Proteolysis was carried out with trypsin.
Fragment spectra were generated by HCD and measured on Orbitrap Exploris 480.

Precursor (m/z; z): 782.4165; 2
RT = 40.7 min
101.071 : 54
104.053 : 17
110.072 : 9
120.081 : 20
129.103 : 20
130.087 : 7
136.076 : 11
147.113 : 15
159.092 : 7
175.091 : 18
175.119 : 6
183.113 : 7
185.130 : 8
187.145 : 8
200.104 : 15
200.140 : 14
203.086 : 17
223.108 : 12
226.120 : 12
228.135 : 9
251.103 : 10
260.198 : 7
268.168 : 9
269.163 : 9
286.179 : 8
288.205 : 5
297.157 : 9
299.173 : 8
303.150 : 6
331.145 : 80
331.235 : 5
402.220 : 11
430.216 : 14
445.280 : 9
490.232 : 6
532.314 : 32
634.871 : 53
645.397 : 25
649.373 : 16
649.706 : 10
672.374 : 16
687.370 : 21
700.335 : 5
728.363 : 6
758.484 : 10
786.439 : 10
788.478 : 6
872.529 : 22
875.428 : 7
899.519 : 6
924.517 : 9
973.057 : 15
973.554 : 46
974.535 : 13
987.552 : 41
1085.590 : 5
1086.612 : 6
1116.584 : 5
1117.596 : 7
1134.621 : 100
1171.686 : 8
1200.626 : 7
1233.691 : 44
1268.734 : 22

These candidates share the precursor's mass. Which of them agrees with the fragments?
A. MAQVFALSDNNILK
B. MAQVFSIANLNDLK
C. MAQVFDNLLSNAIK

Candidate C. Matched b and y ion counts: 9 for A, 8 for B and 14 for C.

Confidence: 0.99
Fragment annotation: 147.113 = y1, 260.198 = y2, 331.235 = y3, 445.280 = y4, 532.314 = y5, 645.397 = y6, 758.484 = y7, 872.529 = y8, 987.552 = y9, 1134.621 = y10, 1233.691 = y11, 203.086 = b2, 331.145 = b3, 430.216 = b4, 129.103 = y1-H2O, 130.087 = y1-NH3, 1117.596 = y10-NH3, 672.374 = y12-H2O^2, 175.091 = a2, 303.150 = a3, 402.220 = a4, 185.130 = internal AI, 200.104 = internal AQ, 200.140 = internal QV-CO, 228.135 = internal QV, 299.173 = internal AQV, 490.232 = internal QVFD, 101.071 = immonium Q, 104.053 = immonium M, 120.081 = immonium F